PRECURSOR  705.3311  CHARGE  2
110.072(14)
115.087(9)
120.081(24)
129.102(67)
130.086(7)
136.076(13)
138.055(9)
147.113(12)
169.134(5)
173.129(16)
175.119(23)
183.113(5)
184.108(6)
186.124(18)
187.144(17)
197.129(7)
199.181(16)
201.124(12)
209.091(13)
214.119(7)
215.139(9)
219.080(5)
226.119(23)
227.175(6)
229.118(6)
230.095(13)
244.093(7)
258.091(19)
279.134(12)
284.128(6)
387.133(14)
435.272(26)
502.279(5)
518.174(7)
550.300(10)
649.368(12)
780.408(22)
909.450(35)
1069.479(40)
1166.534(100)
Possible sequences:
#1 DKPC[Carbamidomethyl]EMVDFIR, probability 99%
Calculated mass: 1408.6479 Da | Precursor mass error: -0.2 ppm | Explained intensity: 54% | Backbone bonds with an ion: 8 of 10 | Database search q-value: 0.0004 | From protein: 3-hydroxyacyl-CoA dehydrogenase type-2 (LOC118277867, A0A9R0DGT4) | Location: 99-109 | Protein's organism: Spodoptera frugiperda
Matched peaks: 1166.534: y9, 1069.479: y8, 909.450: y7, 435.272: y3, 120.081: F immonium, 226.119: b2-H2O, 175.119: y1, 780.408: y6, 258.091: int(PC[Carbamidomethyl]), 387.133: int(PC[Carbamidomethyl]E), 230.095: int(PC[Carbamidomethyl]-CO), 649.368: y5, 550.300: y4, 518.174: int(PC[Carbamidomethyl]EM)

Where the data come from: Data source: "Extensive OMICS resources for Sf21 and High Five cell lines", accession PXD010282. The study's record names Spodoptera frugiperda and Trichoplusia ni. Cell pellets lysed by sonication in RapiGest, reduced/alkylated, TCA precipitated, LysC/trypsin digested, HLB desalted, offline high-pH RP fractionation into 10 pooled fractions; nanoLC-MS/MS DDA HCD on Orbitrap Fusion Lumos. The sample: strain: Sf21; material: cells; extract: tryptic peptides, high pH reversed-phase prefractionated; method: MaxQuant Andromeda peak list, HCD FTMS. For digestion, trypsin was used. The software merged each recognised isotope cluster into one peak at charge 1.